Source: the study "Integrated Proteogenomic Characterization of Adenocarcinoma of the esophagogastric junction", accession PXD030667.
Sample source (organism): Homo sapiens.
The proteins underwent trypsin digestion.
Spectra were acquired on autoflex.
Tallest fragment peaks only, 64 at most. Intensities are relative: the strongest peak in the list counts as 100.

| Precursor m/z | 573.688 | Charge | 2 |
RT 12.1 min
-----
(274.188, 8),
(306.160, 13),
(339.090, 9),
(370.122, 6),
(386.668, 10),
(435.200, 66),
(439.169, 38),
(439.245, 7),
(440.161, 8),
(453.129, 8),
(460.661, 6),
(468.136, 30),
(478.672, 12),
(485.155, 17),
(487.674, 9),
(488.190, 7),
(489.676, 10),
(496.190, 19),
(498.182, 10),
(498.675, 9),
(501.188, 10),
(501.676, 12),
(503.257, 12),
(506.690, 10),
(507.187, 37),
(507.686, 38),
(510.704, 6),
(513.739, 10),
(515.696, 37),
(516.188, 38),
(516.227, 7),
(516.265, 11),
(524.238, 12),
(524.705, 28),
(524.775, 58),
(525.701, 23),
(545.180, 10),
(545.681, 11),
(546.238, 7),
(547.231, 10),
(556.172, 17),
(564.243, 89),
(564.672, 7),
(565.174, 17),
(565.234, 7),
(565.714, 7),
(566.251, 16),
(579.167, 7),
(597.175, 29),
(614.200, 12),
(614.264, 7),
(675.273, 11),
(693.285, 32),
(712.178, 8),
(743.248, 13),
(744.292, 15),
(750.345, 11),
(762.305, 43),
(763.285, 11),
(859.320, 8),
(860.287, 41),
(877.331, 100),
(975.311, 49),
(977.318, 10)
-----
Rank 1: GNDS(ph)EEEMR, 99%
Modifications: phosphorylation on S4
Elemental formula: C39H64N13O23PS
Calculated monoisotopic mass: 1145.3696 Da
From protein: Macrophage scavenger receptor types I and II (MSR1, P21757)
Protein positions: 101-109
Measured neutral mass: 1145.361 Da
Residues the ladder does not order: M8-R9
Matched peaks:
y2	306.160
y3	435.200
y4	564.243
y5	693.285
y6	860.287
y7	975.311
y8++	545.180
b6	712.178
y4-H2O	546.238
y5-H2O	675.273
y6-H3PO4	762.305
y7-H3PO4	877.331
y7-H3PO4++	439.169
y8-H3PO4++	496.190
b6-H3PO4	614.200
b7-H3PO4	743.248
prec-H3PO4++	524.705
prec-NH3++	565.174
y8++ 13C	545.681